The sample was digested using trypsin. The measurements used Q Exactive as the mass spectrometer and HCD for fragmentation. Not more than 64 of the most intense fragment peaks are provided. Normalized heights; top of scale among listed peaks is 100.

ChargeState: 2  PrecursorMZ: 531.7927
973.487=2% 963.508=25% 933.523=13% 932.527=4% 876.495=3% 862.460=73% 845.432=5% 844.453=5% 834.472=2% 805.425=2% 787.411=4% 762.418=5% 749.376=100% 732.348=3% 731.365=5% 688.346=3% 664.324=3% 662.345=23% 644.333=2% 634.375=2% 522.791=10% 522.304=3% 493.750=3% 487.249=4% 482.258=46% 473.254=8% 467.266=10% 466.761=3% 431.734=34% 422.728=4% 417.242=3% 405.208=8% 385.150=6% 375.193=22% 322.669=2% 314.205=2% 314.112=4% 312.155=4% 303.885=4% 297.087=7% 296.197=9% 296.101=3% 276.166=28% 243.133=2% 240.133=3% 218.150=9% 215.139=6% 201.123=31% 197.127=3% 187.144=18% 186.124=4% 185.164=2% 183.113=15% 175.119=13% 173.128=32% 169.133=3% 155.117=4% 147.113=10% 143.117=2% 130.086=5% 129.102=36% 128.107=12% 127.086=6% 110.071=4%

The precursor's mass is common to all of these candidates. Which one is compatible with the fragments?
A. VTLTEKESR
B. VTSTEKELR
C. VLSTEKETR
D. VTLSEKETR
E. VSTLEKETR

Answer: D, VTLSEKETR. b and y ion matches: 9 for A, 7 for B, 7 for C, 13 for D and 8 for E.

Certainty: high
Identified fragments: y1 175.119; y2 276.166; y3 405.208; y5 662.345; y6 749.376; y6^2 375.193; y7 862.460; y7^2 431.734; y8 963.508; y8^2 482.258; b2 201.123; b3 314.205; b7 787.411; y5-H2O 644.333; y5-H2O^2 322.669; y6-H2O 731.365; y6-NH3 732.348; y7-H2O 844.453; y7-NH3 845.432; y7-H2O^2 422.728; y8-H2O^2 473.254; b2-H2O 183.113; b3-H2O 296.197; a2 173.128; parent-H2O^2 522.791; internal-TL-CO 187.144; internal-TL-H2O 197.127; internal-TL 215.139